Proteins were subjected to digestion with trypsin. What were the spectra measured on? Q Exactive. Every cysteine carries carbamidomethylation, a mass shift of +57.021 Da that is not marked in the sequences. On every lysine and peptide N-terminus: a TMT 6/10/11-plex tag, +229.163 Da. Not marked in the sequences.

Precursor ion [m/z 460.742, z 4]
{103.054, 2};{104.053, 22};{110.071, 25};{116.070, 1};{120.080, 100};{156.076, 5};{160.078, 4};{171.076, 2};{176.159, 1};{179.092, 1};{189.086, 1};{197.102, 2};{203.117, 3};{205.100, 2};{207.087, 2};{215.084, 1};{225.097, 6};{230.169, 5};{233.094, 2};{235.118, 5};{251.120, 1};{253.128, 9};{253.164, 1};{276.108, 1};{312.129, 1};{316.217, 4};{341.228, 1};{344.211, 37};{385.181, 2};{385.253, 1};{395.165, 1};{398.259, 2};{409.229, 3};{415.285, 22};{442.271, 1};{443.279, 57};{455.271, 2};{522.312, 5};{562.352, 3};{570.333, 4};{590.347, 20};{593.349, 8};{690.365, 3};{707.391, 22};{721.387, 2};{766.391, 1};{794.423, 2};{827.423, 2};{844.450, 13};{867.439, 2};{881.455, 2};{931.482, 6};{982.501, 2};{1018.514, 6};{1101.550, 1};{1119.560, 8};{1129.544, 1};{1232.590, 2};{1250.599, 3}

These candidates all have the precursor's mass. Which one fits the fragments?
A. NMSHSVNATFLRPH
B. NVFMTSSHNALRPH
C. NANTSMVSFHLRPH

Answer: B
Matches among the b and y ions: 6 for A, 15 for B and 6 for C.

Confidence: 0.99
Fragment ions: imm. F (120.080), b2+ (443.279), b1+ (344.211), imm. H (110.071), imm. M (104.053), y6+ (707.391), a2+ (415.285), b3+ (590.347), y7+ (844.450), y2+ (253.128), y5+ (593.349), y10+ (1119.560), y9+ (1018.514), y8+ (931.482), internal-SH (225.097), y1+ (156.076), y2-H2O+ (235.118), y4+ (522.312), cleaved tag (230.169), a1+ (316.217), y11+ (1250.599), y3+ (409.229), a3+ (562.352), y6-NH3+ (690.365), internal-MT-CO (205.100), b4+ (721.387), internal-SH-CO (197.102), y7-NH3+ (827.423), internal-MT (233.094), internal-TS-H2O (171.076), internal-NALR (455.271), internal-SH-H2O (207.087), y11-H2O+ (1232.590), internal-TS (189.086), internal-SSH (312.129), internal-ALR (341.228), internal-MT-H2O (215.084), y10-H2O+ (1101.550)